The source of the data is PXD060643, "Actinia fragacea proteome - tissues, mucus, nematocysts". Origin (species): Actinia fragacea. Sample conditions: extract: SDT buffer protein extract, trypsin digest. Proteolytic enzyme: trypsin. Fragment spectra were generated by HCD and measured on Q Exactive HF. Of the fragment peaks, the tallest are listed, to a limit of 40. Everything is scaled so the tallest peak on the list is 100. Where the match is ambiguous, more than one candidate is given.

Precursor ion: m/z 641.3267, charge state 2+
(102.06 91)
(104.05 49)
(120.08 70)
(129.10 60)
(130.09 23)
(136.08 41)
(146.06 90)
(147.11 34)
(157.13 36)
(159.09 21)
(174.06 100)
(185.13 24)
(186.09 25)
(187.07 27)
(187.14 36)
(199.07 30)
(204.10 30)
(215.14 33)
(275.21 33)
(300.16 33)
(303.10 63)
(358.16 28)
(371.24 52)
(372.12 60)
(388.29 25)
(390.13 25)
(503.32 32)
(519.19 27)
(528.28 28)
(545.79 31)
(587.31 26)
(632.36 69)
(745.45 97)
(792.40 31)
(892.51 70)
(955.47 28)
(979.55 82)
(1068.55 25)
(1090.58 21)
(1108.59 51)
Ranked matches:
1) (+42.01)-MESFLEDLKK (confidence 99%)
Elemental formula: C57H92N12O19S; Precursor error: +5.2 ppm; Order not shown by the fragments: none
Matched peaks:
ion	m/z
b1	174.06
y6	745.45
Imm-E	102.06
a1	146.06
y8	979.55
Imm-F	120.08
y7	892.51
y5	632.36
b2	303.10
y1-H2O	129.10
b3-H2O	372.12
y9	1108.59
Imm-M	104.05
y1	147.11
y2	275.21
y4	503.32
y9-H2O++	545.79
LED internal	358.16
b4-H2O	519.19
b3	390.13
y3	388.29
y1-NH3	130.09
y9-H2O	1090.58